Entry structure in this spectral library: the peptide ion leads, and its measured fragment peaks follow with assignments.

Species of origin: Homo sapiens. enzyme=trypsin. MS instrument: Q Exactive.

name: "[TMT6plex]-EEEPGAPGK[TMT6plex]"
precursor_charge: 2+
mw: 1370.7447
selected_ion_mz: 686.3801
mzs: [110.071, 175.119, 176.159, 178.248, 205.137, 207.124, 221.095, 230.170, 235.119, 239.106, 331.218, 345.240, 356.176, 359.213, 364.162, 376.276, 383.178, 397.139, 414.218, 425.225, 433.298, 460.261, 488.256, 490.320, 505.228, 508.172, 530.351, 548.323, 589.303, 602.280, 617.298, 650.351, 654.340, 659.393, 751.398, 755.462, 771.373, 814.415, 842.410, 1213.625]
intensities: [16, 5, 6, 6, 5, 6, 39, 60, 15, 5, 11, 8, 8, 13, 5, 24, 7, 27, 7, 100, 16, 6, 16, 6, 28, 8, 40, 7, 11, 5, 22, 7, 7, 47, 10, 26, 8, 9, 16, 6]
label: [null, null, null, null, null, null, null, "intact tag", null, null, "a1", null, null, "b1", null, "y1", null, null, null, null, "y2", "a2", "b2", null, null, null, "y3", null, "a3", null, "b3", null, null, null, null, "y6", "b5", "a6", "b6", null]
Match confidence: 99%

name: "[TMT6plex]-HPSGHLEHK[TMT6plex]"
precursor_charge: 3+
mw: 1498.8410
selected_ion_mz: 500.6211
mzs: [110.072, 167.093, 173.150, 176.160, 178.250, 188.160, 221.104, 230.170, 248.181, 249.099, 267.110, 339.234, 350.198, 351.178, 356.207, 367.229, 376.276, 379.172, 386.259, 492.256, 495.325, 513.335, 518.790, 523.319, 533.303, 551.315, 580.339, 590.324, 608.336, 621.299, 624.367, 642.377, 717.399, 745.395, 755.461, 830.483, 892.523, 949.541, 987.521, 1133.625]
intensities: [78, 20, 6, 11, 9, 4, 5, 79, 9, 4, 5, 17, 6, 12, 5, 69, 71, 9, 4, 6, 4, 95, 4, 5, 7, 17, 6, 6, 48, 4, 22, 42, 100, 56, 19, 10, 5, 5, 10, 21]
label: ["imm. H", null, null, null, null, null, null, "intact tag", null, "int EH-18", "int EH", "a1", null, null, null, "b1", "y1", "int PSGH", null, "int PSGHL", "y2-18", "y2", "y7(2+)", "a3", "b3-18", "b3", "a4", "b4-18", "b4", "int PSGHLE", "y3-18", "y3", "a5", "b5", "y4", null, "y5", "y6", "b7", "y8"]
Match confidence: 99%